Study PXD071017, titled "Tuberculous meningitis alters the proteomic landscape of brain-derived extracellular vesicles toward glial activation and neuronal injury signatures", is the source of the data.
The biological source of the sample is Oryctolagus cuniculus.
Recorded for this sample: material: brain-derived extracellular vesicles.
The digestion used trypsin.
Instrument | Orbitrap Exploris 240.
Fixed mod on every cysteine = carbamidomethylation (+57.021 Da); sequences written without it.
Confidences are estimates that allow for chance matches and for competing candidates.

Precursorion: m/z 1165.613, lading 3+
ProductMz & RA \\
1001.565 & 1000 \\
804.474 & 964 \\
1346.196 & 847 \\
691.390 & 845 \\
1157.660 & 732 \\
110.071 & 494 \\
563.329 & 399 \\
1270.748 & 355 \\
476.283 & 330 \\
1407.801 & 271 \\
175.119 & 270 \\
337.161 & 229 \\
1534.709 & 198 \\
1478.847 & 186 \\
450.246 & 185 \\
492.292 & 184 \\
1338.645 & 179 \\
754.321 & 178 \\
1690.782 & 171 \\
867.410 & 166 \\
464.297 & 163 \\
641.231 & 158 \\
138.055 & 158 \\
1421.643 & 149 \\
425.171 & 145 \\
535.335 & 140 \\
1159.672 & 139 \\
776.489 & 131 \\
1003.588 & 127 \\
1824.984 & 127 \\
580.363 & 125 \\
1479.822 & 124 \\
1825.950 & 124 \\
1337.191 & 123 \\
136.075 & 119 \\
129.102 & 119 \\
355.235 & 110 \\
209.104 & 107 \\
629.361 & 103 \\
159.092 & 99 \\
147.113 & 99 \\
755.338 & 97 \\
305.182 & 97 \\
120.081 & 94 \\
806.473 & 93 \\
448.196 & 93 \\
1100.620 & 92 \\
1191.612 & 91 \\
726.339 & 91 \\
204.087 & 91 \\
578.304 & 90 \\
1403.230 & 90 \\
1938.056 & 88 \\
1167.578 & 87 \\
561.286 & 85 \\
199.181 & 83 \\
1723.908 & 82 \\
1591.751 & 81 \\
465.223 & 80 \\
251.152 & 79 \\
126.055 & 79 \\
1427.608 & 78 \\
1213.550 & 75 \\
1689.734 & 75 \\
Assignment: LIQHAQIPPDDSEIITNMAHLGVPIVTDSTLR
Conf.: near certain
Modifications: none | Monoisotopic mass: 3493.8239 Da | Source protein: Syntaxin-binding protein 1 (STXBP1, G1TMP7) | Location: 413-444 | Organism: Oryctolagus cuniculus | Measured neutral mass: 3493.817 Da | Stretches of unproven order: L1-Q3, P8-D10, D11-I14, N17-M18, P24-D28, S29-L31
Ion assignments: 110.071 immonium H, 175.119 y1+, 199.181 a2+, 209.104 internal HA, 251.152 internal HL, 337.161 internal QHA, 355.235 b3+, 450.246 internal IQHA, 464.297 a4+, 465.223 internal QHAQ, 476.283 y4+, 492.292 b4+, 535.335 a5+, 563.329 b5+, 691.390 b6+, 804.474 b7+, 1001.565 y9+, 1100.620 y10+, 1157.660 y11+, 1191.612 y22++, 1270.748 y12+, 1337.191 y25-H2O++, 1346.196 y25++, 1407.801 y13+, 1478.847 y14+, 1723.908 y16+, 1824.984 y17+, 1938.056 y18+